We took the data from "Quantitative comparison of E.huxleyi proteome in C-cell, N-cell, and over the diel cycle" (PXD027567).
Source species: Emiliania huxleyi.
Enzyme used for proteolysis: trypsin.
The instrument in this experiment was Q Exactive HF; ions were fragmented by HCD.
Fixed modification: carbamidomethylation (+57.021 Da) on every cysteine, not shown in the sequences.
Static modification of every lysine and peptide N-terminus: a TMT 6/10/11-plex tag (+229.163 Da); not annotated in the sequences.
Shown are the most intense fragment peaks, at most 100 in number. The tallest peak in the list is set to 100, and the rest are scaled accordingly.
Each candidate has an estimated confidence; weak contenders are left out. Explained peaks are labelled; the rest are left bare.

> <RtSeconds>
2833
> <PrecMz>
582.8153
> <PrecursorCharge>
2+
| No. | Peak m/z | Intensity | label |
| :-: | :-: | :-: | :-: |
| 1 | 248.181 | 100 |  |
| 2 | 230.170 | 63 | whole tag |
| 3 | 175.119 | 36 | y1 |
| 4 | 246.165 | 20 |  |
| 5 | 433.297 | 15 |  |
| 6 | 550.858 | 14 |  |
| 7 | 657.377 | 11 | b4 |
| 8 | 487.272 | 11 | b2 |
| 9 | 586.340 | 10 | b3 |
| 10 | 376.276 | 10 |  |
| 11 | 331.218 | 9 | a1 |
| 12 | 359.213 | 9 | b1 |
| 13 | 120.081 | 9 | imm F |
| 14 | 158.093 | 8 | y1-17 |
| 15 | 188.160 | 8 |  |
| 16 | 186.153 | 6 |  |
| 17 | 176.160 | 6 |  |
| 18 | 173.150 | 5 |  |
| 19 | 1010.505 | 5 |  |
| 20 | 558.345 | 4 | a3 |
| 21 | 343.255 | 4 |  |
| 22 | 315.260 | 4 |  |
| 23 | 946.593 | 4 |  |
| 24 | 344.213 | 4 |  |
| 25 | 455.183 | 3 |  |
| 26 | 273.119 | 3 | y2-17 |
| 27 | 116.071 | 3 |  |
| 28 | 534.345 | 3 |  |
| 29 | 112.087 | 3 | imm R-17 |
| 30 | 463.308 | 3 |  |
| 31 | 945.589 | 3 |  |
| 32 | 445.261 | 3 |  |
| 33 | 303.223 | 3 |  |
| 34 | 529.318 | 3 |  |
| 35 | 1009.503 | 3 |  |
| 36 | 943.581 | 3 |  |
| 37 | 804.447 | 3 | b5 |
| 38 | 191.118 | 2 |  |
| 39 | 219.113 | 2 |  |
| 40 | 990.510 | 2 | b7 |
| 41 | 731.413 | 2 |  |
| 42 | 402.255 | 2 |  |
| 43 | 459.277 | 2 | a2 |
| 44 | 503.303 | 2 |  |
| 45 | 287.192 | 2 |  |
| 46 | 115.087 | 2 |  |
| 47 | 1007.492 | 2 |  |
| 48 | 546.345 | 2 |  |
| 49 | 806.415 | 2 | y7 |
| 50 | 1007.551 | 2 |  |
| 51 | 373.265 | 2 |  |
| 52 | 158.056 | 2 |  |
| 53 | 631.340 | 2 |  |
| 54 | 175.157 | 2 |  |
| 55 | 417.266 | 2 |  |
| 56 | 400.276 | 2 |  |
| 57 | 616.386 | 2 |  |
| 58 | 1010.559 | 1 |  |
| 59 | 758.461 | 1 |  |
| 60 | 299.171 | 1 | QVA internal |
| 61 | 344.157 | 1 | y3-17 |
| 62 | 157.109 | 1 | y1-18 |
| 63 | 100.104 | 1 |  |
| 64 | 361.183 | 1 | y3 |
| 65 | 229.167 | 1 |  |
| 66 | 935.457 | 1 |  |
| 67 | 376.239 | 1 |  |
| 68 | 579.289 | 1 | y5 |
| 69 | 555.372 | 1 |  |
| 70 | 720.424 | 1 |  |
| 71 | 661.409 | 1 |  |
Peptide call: EQVAFADR (confidence 0.98)
Molecular formula: C48[13C]4H82N13[15N]O16 | Calculated mass: 1163.6138 Da | Precursor error: +1.9 ppm | Neutral mass: 1163.616 Da | Order not shown by the fragments: A6-D7